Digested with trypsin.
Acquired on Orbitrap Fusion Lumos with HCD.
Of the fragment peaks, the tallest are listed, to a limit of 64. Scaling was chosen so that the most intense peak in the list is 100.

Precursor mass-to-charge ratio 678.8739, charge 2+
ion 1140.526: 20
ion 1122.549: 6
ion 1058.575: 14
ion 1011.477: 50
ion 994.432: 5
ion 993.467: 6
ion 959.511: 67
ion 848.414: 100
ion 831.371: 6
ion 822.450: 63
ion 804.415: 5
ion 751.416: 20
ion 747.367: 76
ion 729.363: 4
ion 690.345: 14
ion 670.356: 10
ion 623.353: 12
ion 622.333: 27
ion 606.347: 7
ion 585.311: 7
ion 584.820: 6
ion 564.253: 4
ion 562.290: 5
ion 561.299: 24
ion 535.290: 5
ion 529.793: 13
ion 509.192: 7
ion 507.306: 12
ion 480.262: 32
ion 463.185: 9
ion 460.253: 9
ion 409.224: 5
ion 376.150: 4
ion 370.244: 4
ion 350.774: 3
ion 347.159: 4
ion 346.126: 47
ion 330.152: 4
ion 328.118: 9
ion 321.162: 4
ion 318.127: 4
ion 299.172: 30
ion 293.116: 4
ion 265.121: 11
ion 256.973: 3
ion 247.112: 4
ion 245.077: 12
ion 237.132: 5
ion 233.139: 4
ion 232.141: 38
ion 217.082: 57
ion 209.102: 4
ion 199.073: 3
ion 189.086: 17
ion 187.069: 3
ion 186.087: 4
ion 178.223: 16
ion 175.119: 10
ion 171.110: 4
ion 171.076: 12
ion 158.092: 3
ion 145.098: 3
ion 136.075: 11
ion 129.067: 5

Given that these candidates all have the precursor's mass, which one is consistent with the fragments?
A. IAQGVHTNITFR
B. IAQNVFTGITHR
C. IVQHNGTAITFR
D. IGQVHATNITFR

Result: D, IGQVHATNITFR. Looking at matched b and y ions, we get 4 for A, 2 for B, 2 for C and 12 for D.

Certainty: almost certain
Marked peaks: 175.119 y1, 751.416 y6, 822.450 y7, 959.511 y8, 480.262 y8(2+), 1058.575 y9, 529.793 y9(2+), 622.333 y11(2+), 171.110 b2, 299.172 b3, 535.290 b5, 606.347 b6, 158.092 y1-NH3, 584.820 y10-H2O(2+), 585.311 y10-NH3(2+), 690.345 b7-NH3, 804.415 b8-NH3, 507.306 a5, 670.356 prec-NH3(2+), 409.224 internal-VHAT